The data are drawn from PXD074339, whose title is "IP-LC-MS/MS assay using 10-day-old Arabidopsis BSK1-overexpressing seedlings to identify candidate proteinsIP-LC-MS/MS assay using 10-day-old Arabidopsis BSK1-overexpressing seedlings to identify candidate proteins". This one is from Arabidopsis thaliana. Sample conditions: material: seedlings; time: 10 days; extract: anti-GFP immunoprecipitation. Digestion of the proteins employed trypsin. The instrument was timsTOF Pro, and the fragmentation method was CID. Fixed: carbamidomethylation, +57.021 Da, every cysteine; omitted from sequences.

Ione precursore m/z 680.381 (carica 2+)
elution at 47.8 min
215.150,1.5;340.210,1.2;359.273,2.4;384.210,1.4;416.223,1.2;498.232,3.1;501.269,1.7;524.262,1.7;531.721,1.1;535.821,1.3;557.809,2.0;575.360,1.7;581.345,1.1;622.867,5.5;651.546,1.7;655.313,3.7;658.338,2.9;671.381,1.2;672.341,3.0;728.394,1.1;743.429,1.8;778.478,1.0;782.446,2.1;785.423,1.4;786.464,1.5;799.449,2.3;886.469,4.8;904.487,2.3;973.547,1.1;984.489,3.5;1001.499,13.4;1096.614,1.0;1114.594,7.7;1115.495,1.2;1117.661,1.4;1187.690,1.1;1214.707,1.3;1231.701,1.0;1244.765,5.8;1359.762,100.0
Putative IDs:
* DASLRELTDLVK - 0.99
Chemical formula: C58H102N16O21; Bonds covered: 6 of 11; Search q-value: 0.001; Order not fixed by the main ion series: A2-E6, V11-K12
Peak annotations: 359.273 -> y3; 384.210 -> b7-H2O(2+); 622.867 -> y11(2+); 655.313 -> b6-NH3; 671.381 -> precursor-H2O(2+); 672.341 -> b6; 785.423 -> b7; 799.449 -> y7-H2O; 886.469 -> b8; 984.489 -> b9-NH3; 1001.499 -> b9; 1114.594 -> b10; 1359.762 -> precursor